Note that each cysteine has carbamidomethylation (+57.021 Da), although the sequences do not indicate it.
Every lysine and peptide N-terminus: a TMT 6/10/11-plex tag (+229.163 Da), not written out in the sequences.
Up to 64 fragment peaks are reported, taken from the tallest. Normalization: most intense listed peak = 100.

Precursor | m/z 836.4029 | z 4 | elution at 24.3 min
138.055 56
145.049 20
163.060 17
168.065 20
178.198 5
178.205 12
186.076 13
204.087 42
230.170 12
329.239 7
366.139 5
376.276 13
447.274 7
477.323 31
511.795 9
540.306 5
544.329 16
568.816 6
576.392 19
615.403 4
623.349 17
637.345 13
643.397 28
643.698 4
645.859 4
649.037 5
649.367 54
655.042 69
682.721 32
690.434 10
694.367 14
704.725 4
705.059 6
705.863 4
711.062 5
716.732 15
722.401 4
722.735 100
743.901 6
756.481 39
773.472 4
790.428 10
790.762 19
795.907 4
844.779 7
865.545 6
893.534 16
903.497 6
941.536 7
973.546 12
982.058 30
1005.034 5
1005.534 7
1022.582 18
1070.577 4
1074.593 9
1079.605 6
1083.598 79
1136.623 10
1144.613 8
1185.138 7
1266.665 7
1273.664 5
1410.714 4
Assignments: 722.74: Y1 3+ | 1083.60: Y1 2+ | 655.04: Y0 3+ | 138.06: ox HexNAc fragment | 204.09: ox HexNAc | 756.48: b5 | 477.32: y2 | 982.06: Y0 2+ | 643.40: b4 | 168.07: ox HexNAc-2H2O | 790.76: Y2 3+ M+1 | 576.39: y3 | 1022.58: b7 | 893.53: b6 | 544.33: b3 | 694.37: b11 2+ | 637.35: b10 2+ | 186.08: ox HexNAc-H2O | 376.28: y1 | 230.17: cleaved tag | 690.43: y4 | 790.43: Y2 3+ | 1136.62: b9 | 511.80: b7 2+ | 1185.14: Y2 2+ | 447.27: b6 2+ | 329.24: b1 | 941.54: y7 | 568.82: b9 2+ | 743.90: b12 2+ | 865.55: a6 | 1079.61: b8 | 366.14: ox HexHexNAc | 540.31: b8 2+ | 615.40: a4 | 1070.58: y8
Putative peptide: VSQVLHEGGHN[+1378.4757]VTK isolated at M+1
Confidence in the match: probable, 90%
PTMs: an N-glycan of composition HexNAc2Hex6 on N11 | Molecular formula: C132[13C]8H231N25[15N]2O65 | Calculated mass: 3340.5809 Da | Share of listed intensity explained: 72% | Precursor neutral mass: 3341.582 Da (M+1 peak)

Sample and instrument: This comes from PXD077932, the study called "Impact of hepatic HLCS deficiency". The sample derives from Mus musculus. Experimental condition: run type: fraction series; material: liver; genotype: Hlcs floxed; time: 24 h fasted; tmt mix: eGFP-injected control and iCre-injected Hlcs liver knockout; fraction: 2. Proteins were subjected to digestion with trypsin. How were the spectra acquired? On Orbitrap Fusion Lumos, using HCD.